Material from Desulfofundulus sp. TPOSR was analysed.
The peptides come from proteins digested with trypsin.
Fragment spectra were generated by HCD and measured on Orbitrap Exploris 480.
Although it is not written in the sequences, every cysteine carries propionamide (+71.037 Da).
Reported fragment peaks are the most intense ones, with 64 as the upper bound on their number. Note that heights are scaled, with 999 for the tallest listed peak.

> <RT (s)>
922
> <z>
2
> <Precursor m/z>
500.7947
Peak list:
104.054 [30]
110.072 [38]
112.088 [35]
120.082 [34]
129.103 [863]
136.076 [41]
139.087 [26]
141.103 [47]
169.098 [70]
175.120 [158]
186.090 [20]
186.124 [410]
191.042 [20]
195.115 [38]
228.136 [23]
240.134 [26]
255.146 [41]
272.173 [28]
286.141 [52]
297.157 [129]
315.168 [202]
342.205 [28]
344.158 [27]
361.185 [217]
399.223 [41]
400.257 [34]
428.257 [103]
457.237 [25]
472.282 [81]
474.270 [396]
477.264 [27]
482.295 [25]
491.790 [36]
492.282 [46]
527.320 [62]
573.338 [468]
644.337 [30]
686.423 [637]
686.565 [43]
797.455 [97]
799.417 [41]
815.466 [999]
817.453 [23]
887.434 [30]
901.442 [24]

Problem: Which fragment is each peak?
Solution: Imm-R-NH3 at 112.088, b2-NH3+ at 169.098, y1+ at 175.120, b2+ at 186.124, b3-H2O+ at 297.157, b3+ at 315.168, int(ELV) at 342.205, y3-NH3+ at 344.158, y3+ at 361.185, int(VLGE) at 399.223, a4+ at 400.257, b4+ at 428.257, y8++ at 472.282, y4+ at 474.270, parent-H2O++ at 491.790, parent-NH3++ at 492.282, b5+ at 527.320, y5+ at 573.338, y6+ at 686.423, y7-H2O+ at 797.455, y7+ at 815.466

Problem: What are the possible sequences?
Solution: GKELVLGER, probability 0.99

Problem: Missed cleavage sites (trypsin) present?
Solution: 1 in total, after K2.

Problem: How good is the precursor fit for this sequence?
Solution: Calculated m/z 500.7929 implies an error of +3.5 ppm.

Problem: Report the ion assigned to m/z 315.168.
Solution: Ion b3+ is the peak at m/z 315.168: the first 3 residues (GKE), charge 1+.

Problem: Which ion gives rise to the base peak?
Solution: m/z 815.466 is assigned as y7+, that is, the last 7 residues (ELVLGER), charge 1+.